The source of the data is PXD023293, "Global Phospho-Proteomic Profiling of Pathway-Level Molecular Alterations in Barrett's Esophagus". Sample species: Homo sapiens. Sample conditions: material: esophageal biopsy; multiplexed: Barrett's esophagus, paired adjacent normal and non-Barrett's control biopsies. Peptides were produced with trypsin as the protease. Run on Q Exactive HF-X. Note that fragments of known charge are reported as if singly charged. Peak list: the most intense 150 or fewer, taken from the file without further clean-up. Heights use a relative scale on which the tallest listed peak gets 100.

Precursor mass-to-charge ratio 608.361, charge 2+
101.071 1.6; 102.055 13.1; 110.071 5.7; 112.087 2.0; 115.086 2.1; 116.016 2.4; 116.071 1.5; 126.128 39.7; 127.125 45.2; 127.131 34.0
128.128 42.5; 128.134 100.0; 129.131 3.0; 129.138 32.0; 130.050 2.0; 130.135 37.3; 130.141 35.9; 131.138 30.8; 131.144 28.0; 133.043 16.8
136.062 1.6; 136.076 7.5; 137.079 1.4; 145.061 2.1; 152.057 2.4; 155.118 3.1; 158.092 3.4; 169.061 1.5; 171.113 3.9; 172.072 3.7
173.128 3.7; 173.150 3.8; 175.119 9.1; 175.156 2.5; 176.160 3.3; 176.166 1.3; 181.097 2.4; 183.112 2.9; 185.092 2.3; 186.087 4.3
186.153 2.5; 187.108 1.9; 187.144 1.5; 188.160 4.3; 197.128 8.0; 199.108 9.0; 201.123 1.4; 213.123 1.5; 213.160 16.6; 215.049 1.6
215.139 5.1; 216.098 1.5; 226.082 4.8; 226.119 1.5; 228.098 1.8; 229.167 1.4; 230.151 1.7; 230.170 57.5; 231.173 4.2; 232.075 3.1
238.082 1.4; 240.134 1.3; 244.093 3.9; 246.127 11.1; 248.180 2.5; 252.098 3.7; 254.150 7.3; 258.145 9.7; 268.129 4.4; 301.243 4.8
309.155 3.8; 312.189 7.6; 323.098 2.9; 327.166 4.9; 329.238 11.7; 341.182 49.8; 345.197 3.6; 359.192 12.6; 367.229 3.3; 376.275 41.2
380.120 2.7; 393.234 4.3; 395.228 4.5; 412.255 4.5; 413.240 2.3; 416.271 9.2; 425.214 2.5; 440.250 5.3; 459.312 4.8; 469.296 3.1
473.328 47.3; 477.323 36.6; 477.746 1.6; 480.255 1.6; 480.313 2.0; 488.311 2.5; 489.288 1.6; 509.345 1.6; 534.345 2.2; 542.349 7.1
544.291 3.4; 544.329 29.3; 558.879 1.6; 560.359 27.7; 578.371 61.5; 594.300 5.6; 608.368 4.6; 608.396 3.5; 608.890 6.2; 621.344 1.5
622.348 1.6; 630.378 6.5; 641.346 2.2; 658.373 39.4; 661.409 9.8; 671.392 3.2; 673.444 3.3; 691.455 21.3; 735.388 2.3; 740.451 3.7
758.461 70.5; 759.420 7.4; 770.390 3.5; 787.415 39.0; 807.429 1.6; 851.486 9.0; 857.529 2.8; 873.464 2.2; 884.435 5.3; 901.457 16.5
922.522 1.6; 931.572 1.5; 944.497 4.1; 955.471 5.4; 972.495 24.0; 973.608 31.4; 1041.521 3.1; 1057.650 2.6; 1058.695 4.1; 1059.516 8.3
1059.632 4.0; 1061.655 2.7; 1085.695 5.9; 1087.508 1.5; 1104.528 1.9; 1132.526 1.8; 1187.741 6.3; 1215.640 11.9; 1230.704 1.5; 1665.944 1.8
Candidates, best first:
- SGLTVPTSPK[TMT6plex] (very strong)
Matched intensity: 51%
Bond coverage: 8 of 9
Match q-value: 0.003
Protein: Programmed cell death protein 4 (PDCD4, Q53EL6)
Protein's organism: Homo sapiens
Neutral mass: 1214.707 Da
Order not fixed by the main ion series: S1-G2
Fragment ions: reporter ion 126.128, reporter ion 127.125, reporter ion 127.131, reporter ion 128.128, reporter ion 128.134, reporter ion 129.131, reporter ion 129.138, reporter ion 130.135, reporter ion 130.141, reporter ion 131.138, reporter ion 131.144, b2 145.061, a3 230.151, cleaved tag 230.170, cleaved tag+i 231.173, b3-H2O 240.134, b3 258.145, b4-H2O 341.182, b4 359.192, y1 376.275, b5-H2O 440.250, y2 473.328, y3-H2O 542.349, y3 560.359, y4 661.409, y5-H2O 740.451, y5 758.461, y6 857.529